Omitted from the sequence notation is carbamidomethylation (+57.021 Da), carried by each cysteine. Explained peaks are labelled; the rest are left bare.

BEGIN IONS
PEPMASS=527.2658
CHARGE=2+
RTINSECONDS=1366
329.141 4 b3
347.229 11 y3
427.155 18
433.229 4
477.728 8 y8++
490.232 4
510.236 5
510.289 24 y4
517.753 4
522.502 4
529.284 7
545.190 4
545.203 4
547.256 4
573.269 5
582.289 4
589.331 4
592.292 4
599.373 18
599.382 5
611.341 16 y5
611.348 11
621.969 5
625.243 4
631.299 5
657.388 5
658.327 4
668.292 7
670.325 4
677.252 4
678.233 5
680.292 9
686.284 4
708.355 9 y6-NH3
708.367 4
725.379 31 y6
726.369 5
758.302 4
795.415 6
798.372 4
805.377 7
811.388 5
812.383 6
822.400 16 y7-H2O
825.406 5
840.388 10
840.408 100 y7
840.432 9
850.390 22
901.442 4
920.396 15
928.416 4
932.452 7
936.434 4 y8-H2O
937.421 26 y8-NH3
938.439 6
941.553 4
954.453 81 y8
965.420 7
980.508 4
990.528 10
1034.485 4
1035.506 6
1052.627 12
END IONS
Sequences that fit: {"VNDNTYSLK": "high"}
Formula: C45H72N12O17
Theoretical neutral mass: 1052.5138 Da
Intensity explained: 49%
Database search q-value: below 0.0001
Observed mass: 1052.517 Da
Order not shown by the fragments: S7-K9

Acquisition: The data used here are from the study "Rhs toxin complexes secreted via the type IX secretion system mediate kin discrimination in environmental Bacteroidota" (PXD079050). Sample from Chryseobacterium nematophagum. Experimental condition: material: culture supernatant (secreted proteins); time: overnight culture; extract: TCA precipitation. Protease: trypsin. The spectra were recorded on timsTOF HT.